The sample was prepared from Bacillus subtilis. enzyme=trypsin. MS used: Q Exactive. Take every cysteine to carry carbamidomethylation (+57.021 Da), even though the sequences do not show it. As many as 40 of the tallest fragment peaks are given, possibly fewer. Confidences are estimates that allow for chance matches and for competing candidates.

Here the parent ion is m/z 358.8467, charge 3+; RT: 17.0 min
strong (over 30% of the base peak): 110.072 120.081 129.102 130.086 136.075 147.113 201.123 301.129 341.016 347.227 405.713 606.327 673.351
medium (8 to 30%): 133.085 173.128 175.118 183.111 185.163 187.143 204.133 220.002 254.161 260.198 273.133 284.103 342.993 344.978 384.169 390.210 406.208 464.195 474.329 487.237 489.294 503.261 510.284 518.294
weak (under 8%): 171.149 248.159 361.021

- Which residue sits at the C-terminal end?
  K = lysine.

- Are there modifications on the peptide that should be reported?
  No, none.

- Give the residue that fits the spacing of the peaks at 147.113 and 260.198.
  The gap is 113.085, which matches leucine or isoleucine (L/I), residue mass 113.084.

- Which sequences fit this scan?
  TYHYYSLK [0.99]

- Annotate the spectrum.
  147.113: y1, 260.198: y2, 347.227: y3, 510.284: y4, 673.351: y5, 405.713: y6^2, 487.237: y7^2, 129.102: y1-18, 130.086: y1-17, 384.169: b3-18, 173.128: int SL-28, 183.111: int SL-18, 201.123: int SL, 273.133: int YH-28, 301.129: int YH, 110.072: imm(H), 136.075: imm(Y)